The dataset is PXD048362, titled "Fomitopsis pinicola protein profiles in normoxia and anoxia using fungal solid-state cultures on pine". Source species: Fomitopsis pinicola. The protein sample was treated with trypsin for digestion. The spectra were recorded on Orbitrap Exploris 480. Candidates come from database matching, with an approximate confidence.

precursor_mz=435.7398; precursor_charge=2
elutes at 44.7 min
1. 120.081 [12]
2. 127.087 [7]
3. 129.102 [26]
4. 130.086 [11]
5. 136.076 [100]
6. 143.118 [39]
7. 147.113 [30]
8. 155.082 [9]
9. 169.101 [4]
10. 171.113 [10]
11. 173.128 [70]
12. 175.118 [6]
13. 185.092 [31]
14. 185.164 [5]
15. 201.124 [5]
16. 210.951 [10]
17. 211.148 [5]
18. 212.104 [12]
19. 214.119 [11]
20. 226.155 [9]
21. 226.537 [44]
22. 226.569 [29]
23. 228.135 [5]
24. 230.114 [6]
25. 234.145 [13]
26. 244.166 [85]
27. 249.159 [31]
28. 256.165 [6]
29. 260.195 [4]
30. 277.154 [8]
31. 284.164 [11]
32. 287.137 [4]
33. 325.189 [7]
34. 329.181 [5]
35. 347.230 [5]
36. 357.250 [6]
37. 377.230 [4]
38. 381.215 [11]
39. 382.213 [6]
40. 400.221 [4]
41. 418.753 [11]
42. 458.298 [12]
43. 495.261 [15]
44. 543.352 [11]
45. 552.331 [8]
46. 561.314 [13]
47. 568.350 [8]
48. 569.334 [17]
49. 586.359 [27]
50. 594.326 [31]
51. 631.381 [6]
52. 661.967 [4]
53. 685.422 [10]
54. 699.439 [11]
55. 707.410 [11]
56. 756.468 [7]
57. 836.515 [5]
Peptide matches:
* YLVNFSK (prob. 0.99)
Precursor mass error: +0.4 ppm
Cleavages seen: 6 of 6
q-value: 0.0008
Annotated peaks: 136.076 Imm-Y, 249.159 a2, 594.326 y5, 147.113 y1, 129.102 y1-H2O, 495.261 y4, 234.145 y2, 120.081 Imm-F, 707.410 y6, 381.215 y3, 130.086 y1-NH3, 277.154 b2